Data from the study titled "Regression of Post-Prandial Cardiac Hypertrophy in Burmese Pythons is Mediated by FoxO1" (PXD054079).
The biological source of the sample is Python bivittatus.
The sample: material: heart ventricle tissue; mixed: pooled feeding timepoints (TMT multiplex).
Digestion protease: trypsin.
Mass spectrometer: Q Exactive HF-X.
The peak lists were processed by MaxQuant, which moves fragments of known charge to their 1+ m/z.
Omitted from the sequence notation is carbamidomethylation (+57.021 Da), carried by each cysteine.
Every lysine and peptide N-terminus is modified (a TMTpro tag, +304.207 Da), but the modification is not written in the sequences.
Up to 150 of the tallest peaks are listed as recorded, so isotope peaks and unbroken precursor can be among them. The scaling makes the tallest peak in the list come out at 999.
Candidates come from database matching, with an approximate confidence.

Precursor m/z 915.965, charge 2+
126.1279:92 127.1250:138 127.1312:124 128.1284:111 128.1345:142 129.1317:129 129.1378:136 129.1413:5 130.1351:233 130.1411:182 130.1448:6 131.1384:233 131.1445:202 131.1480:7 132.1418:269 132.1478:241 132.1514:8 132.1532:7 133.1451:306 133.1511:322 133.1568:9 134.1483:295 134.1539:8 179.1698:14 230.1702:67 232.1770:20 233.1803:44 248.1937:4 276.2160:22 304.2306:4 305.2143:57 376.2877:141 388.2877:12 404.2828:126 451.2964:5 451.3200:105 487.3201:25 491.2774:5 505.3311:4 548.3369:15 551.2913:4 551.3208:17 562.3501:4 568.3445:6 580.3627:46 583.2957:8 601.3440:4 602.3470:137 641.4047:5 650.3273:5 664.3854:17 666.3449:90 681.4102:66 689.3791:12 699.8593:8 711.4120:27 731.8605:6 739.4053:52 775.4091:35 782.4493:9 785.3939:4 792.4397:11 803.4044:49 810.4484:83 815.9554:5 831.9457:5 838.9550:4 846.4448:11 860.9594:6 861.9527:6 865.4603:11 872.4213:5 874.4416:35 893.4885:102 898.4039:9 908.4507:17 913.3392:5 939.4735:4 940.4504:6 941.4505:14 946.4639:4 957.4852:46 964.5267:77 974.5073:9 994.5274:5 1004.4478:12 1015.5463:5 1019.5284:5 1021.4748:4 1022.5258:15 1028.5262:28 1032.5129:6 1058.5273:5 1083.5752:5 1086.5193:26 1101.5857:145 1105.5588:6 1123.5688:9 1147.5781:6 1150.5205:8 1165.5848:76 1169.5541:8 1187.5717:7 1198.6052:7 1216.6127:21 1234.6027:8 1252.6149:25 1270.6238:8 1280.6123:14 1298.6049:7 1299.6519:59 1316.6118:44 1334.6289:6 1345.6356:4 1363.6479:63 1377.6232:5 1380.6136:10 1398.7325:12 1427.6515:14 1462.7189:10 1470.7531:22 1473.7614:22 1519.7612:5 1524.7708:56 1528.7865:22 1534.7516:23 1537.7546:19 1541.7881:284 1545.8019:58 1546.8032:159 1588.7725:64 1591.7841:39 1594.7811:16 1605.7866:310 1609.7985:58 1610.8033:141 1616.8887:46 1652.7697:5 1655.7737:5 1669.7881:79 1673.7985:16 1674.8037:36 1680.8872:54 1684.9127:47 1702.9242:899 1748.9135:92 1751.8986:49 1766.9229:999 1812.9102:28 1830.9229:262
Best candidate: VM(ox)DHAM(ox)ETEK (0.99)
Monoisotopic mass: 1829.9149 Da | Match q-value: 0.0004 | From protein: Spectrin beta chain, erythrocytic-like (LOC103067093, A0A9F2WA83) | Order not fixed by the main ion series: none
Explained peaks: 126.1279 is tag reporter | 127.1250 is tag reporter | 127.1312 is tag reporter | 128.1284 is tag reporter | 128.1345 is tag reporter | 129.1317 is tag reporter | 129.1378 is tag reporter | 129.1413 is tag reporter | 130.1351 is tag reporter | 130.1411 is tag reporter | 130.1448 is tag reporter | 131.1384 is tag reporter | 131.1445 is tag reporter | 131.1480 is tag reporter | 132.1418 is tag reporter | 132.1478 is tag reporter | 132.1514 is tag reporter | 132.1532 is tag reporter | 133.1451 is tag reporter | 133.1511 is tag reporter | 133.1568 is tag reporter | 134.1483 is tag reporter | 134.1539 is tag reporter | 305.2143 is intact tag | 376.2877 is a1 | 404.2828 is b1 | 451.3200 is y1 | 487.3201 is b2-CH4SO | 551.3208 is b2 | 562.3501 is y2-H2O | 580.3627 is y2 | 583.2957 is y7^2 | 602.3470 is b3-CH4SO | 664.3854 is y3-NH3 | 666.3449 is b3 | 681.4102 is y3 | 739.4053 is b4-CH4SO | 775.4091 is a4 | 785.3939 is b4-H2O | 792.4397 is y4-H2O | 803.4044 is b4 | 810.4484 is y4 | 846.4448 is a5 | 874.4416 is b5 | 893.4885 is y5-CH4SO | 939.4735 is y5-H2O | 957.4852 is y5 | 964.5267 is y6-CH4SO | 1021.4748 is b6 | 1028.5262 is y6 | 1086.5193 is b7-CH4SO | 1101.5857 is y7-CH4SO | 1147.5781 is y7-H2O | 1150.5205 is b7 | 1165.5848 is y7 | 1187.5717 is b8-CH4SO | 1216.6127 is y8-CH4SO | 1280.6123 is y8 | 1316.6118 is b9-CH4SO | 1363.6479 is y9-CH4SO | 1380.6136 is b9 | 1427.6515 is y9 | 1830.9229 is prec